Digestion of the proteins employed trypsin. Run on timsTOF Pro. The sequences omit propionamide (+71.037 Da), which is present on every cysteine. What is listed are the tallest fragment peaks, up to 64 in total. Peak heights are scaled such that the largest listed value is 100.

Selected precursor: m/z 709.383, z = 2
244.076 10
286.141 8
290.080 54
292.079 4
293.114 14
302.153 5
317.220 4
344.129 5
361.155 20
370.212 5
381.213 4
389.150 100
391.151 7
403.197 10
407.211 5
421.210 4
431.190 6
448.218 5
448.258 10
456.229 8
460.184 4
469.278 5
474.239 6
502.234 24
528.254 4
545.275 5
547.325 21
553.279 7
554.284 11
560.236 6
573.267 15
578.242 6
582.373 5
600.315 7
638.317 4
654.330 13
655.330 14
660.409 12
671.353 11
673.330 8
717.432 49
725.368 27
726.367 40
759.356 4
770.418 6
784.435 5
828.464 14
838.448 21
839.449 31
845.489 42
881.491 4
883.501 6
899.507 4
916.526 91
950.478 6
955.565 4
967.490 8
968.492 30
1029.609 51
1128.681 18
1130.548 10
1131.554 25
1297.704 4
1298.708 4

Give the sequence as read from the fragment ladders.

Precursor record: m/z 709.383 | charge 2+ | neutral mass 1416.751 Da.

y series (read from the C-terminus; start 19.018, water plus a proton):
y(n) 317.220: +298.202 = unidentified residues
y(n) 448.258: +131.038 = M
y(n) 547.325: +99.067 = V
y(n) 660.409: +113.084 = L/I
y(n) 717.432: +57.023 = G
y(n) 845.489: +128.057 = Q
y(n) 916.526: +71.037 = A
y(n) 1029.609: +113.083 = L/I
y(n) 1128.681: +99.072 = V
Interval from the last y ion to the full peptide (MH+): 289.08 = possibly C(+71.04) + D (order not shown)

In the b series, reading runs from the N-terminus and begins at a proton (1.007):
b2 290.080: +289.073 = possibly C(+71.04) + D (order not shown)
b3 389.150: +99.070 = V
b4 502.234: +113.084 = L/I
b5 573.267: +71.033 = A

Reading, N- to C-terminus: {289.073}VLAQGLVM{298.202} (unresolved stretches are given as masses). Mass does not tell L from I, so L stands for either.

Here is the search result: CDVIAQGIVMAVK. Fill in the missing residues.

C(+71.04)D accounts for the 289.073 gap (calc. 289.073).
AVK accounts for the 298.202 gap (calc. 298.200).
Peptide mass: 1416.747 Da (calculated).

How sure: 99%
Fragment matches:
y3	317.220
y4	448.258
y5	547.325
y6	660.409
y7	717.432
y8	845.489
y9	916.526
y10	1029.609
y11	1128.681
b2	290.080
b3	389.150
b4	502.234
b5	573.267
y8-NH3	828.464
y9-NH3	899.507
a3	361.155
a4	474.239
a5	545.275
int(VMA)	302.153